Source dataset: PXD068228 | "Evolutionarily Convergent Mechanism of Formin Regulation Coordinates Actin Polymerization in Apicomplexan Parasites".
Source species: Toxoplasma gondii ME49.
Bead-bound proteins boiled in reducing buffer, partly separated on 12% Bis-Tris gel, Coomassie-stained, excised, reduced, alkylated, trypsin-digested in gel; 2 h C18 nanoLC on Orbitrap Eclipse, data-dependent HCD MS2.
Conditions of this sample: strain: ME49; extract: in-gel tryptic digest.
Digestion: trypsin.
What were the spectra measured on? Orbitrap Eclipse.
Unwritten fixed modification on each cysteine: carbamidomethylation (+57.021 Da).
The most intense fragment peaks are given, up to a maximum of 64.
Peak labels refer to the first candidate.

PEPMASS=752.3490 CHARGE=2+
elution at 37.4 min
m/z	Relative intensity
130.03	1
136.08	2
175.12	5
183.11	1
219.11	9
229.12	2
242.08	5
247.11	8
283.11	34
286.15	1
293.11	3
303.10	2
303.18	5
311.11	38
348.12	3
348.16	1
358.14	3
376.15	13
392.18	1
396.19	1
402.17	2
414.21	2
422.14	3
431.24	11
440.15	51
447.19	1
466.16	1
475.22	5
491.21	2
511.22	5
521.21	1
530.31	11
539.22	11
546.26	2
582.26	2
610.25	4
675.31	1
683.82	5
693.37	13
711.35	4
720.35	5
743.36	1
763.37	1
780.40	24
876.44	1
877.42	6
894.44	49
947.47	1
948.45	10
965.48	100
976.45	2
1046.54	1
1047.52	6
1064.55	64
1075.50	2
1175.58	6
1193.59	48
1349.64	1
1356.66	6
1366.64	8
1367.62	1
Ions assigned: 965.48 -> y8 | 1064.55 -> y9 | 440.15 -> b3 | 894.44 -> y7 | 1193.59 -> y10 | 311.11 -> b2 | 283.11 -> a2 | 780.40 -> y6 | 376.15 -> b3-CH4SO | 693.37 -> y5 | 539.22 -> b4 | 431.24 -> y3 | 530.31 -> y4 | 948.45 -> y8-NH3 | 247.11 -> b2-CH4SO | 877.42 -> y7-NH3 | 1356.66 -> y11 | 1047.52 -> y9-NH3 | 1175.58 -> y10-H2O | 175.12 -> y1 | 720.35 -> p-CH4SO++ | 303.18 -> y2 | 475.22 -> b4-CH4SO | 511.22 -> a4 | 610.25 -> b5 | 422.14 -> b3-H2O | 293.11 -> YE internal | 546.26 -> b5-CH4SO | 414.21 -> y3-NH3 | 136.08 -> imm. Y | 582.26 -> a5 | 229.12 -> EV internal | 521.21 -> b4-H2O | 876.44 -> y7-H2O | 947.47 -> y8-H2O | 392.18 -> YEV internal | 286.15 -> y2-NH3 | 763.37 -> y6-NH3 | 1046.54 -> y9-H2O
Rank 1: M[+15.9949]YEVANSYVQQR
Match confidence: very high
Formula: C64H98N18O22S; Cleavages seen: 11 of 11; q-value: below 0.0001; Protein: Rhoptry neck protein 2 (RON2, B6KV60); Protein positions: 222-233; Observed mass: 1502.683 Da; Stretches of unproven order: none